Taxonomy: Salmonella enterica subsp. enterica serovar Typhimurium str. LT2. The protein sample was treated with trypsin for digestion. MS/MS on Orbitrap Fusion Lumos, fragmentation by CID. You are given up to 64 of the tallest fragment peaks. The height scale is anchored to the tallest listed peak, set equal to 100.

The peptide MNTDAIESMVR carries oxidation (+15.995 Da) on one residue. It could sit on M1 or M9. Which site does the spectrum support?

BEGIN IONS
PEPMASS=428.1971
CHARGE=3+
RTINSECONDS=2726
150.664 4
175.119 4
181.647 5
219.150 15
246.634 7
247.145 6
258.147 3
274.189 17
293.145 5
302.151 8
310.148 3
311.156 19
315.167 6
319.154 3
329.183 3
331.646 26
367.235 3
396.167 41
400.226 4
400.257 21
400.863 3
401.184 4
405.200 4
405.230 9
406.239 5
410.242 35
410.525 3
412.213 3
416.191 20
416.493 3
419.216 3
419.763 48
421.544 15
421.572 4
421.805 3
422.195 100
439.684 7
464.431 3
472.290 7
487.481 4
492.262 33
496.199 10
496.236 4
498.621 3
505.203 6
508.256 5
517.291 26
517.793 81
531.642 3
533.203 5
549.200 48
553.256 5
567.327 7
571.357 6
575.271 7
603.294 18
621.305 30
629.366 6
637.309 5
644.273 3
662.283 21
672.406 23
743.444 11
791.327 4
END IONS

For y4 at 492.262, b5 at 549.200 and y5 at 621.305, M1 gives a match and placement on M9 gives none. The site is M1, that is, M(ox)NTDAIESMVR.

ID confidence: 99%
Fragment annotation: {"175.119": "y1", "246.634": "y4^2", "274.189": "y2", "302.151": "y5-18^2", "311.156": "y5^2", "405.230": "y3", "422.195": "prec-18^3", "492.262": "y4", "549.200": "b5", "603.294": "y5-18", "621.305": "y5", "644.273": "b6-18", "662.283": "b6", "791.327": "b7"}